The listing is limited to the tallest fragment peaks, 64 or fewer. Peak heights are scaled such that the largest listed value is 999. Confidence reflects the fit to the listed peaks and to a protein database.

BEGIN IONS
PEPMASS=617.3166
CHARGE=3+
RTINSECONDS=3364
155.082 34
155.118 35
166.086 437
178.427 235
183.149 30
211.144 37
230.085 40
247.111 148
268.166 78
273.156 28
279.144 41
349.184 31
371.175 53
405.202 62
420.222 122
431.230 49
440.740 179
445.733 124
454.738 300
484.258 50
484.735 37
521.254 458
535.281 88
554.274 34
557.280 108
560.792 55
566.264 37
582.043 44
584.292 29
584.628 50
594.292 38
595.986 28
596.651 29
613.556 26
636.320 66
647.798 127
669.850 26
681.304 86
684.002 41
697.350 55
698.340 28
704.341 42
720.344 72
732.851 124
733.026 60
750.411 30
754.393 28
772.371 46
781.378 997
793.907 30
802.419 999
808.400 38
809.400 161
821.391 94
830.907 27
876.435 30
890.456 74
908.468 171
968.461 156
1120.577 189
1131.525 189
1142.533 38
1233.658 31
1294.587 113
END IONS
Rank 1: VM(ox)PIC(cam)LPSKNYAEVGR
Estimated confidence: 90%
PTMs: oxidation on M2 and carbamidomethylation on C5 | Molecular formula: C80H132N22O24S2 | Monoisotopic mass: 1848.9226 Da | Explained intensity: 27% | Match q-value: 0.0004 | Protein: Haptoglobin-related protein (HPR, P00739) | Location: 204-219 | Taxon: Homo sapiens | Observed mass: 1848.928 Da | Residues the ladder does not order: P3-I4, P7-K9, N10-R16
Labelled peaks: y7 at 808.400, y10 at 1120.577, y10^2+ at 560.792, y11 at 1233.658, y12^2+ at 697.350, y14^2+ at 802.419, y14^3+ at 535.281, y15^3+ at 584.292, b2 at 247.111, y14-NH3^2+ at 793.907, b7-H2O at 809.400, precursor-CH4SO^3+ at 595.986, int. PIC(cam) at 371.175, int. PIC(cam)L at 484.258, y15^3+ 13C at 584.628
Probable co-eluting peptide: SGKFTC(cam)KVPGLYYFTYHASSR (4+, m/z 618.06): b3 at 273.156, y3 at 349.184, b4 at 420.222, y5 at 557.280, b6 at 681.304, y6 at 720.344, y7 at 821.391, b8 at 908.468, y8 at 968.461, y9 at 1131.525, y10 at 1294.587

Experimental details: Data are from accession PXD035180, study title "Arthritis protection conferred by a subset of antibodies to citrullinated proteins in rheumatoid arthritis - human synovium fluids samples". Biological source: Homo sapiens. Sample details: material: synovial fluid, immunoprecipitated; clinical group: rheumatoid arthritis. Cleavage enzyme: trypsin. The instrument in this experiment was Orbitrap Fusion Lumos; ions were fragmented by HCD.